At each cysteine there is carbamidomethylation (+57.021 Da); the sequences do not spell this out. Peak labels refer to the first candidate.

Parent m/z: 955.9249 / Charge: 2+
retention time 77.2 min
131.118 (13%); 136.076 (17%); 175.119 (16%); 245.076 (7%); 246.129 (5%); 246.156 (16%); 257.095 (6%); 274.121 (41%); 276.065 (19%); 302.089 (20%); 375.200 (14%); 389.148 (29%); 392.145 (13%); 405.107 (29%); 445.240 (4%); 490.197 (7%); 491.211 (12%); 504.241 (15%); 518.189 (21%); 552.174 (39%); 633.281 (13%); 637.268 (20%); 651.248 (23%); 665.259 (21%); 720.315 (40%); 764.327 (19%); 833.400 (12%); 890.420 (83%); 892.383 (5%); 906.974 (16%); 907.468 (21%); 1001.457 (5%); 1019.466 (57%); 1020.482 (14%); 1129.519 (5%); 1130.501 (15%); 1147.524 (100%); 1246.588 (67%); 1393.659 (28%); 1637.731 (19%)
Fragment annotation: y1 at 175.119 | y2 at 246.156 | y3 at 375.200 | y4 at 504.241 | y5 at 633.281 | y6 at 720.315 | y7 at 833.400 | y8 at 890.420 | y9 at 1019.466 | y10 at 1147.524 | y11 at 1246.588 | y12 at 1393.659 | y14 at 1637.731 | b2 at 274.121 | b3 at 389.148 | b4 at 518.189 | b5 at 665.259 | b6 at 764.327 | b7 at 892.383 | y9-H2O at 1001.457 | y10-H2O at 1129.519 | y10-NH3 at 1130.501 | a2 at 246.129 | a4 at 490.197 | a5 at 637.268 | internal DE at 245.076 | internal CD at 276.065 | internal DEF at 392.145 | internal CDE at 405.107 | internal DEFV at 491.211 | internal CDEF at 552.174
Possible identities:
- ICDEFVQEGLSEEEAR, 99%
Modified residues: only the fixed ones; Molecular formula: C79H123N21O32S; Precursor error: -0.6 ppm; Bond coverage: 14 of 15; Source protein: Malolactic enzyme (BSQ49_01295, A0A3S6QM08); Location: 301-316

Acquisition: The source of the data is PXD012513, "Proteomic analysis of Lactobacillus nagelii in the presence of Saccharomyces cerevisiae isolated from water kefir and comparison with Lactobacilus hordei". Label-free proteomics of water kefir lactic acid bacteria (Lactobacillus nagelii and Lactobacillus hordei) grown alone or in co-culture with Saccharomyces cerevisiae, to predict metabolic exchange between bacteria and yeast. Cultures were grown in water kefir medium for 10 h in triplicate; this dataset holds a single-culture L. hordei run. Experimental condition: organism: Liquorilactobacillus hordei; strain: TMW 1.1822; material: whole culture cells; treatment: none (single culture); time: 10 hour; medium: water kefir medium. Proteins were subjected to digestion with trypsin. Instrument used: Q Exactive HF. Fragmentation used: HCD.